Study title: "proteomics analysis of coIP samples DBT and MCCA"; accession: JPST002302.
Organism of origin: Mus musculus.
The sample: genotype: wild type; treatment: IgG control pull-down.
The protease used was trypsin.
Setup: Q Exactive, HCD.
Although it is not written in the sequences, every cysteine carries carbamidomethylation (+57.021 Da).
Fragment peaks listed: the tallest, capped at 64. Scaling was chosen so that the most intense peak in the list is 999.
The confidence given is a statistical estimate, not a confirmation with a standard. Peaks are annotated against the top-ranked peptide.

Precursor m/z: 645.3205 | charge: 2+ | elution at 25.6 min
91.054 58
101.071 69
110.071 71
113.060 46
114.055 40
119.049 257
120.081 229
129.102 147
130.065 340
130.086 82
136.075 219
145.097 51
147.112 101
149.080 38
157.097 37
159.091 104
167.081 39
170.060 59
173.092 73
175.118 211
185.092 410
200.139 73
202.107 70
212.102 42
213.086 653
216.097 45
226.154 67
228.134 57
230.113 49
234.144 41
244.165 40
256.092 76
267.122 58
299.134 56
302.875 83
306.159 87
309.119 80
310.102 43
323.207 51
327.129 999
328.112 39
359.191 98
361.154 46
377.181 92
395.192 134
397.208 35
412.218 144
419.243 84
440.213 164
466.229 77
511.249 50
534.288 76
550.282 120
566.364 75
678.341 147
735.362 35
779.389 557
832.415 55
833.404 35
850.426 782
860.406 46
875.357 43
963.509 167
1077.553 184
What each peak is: 175.118 -> y1 +R, 306.159 -> y2 +M, 419.243 -> y3 +L, 550.282 -> y4 +M, 678.341 -> y5 +Q, 779.389 -> y6 +T, 850.426 -> y7 +A, 963.509 -> y8 +L, 1077.553 -> y9 +N, 213.086 -> b2 +[+26.0157]-AD, 327.129 -> b3 +N, 440.213 -> b4 +L, 511.249 -> b5 +A, 832.415 -> y7-H2O, 833.404 -> y7-NH3, 309.119 -> b3-H2O, 310.102 -> b3-NH3, 185.092 -> a2, 299.134 -> a3, 412.218 -> a4, 145.097 -> internal AT-CO, 173.092 -> internal AT, 200.139 -> internal NL-CO, 212.102 -> internal TQ-H2O, 228.134 -> internal NL, 230.113 -> internal TQ, 361.154 -> internal TQM, 101.071 -> immonium Q
Ranking:
1. [+26.0157]-ADNLATQMLMR [moderate]
Neutral mass: 1288.626 Da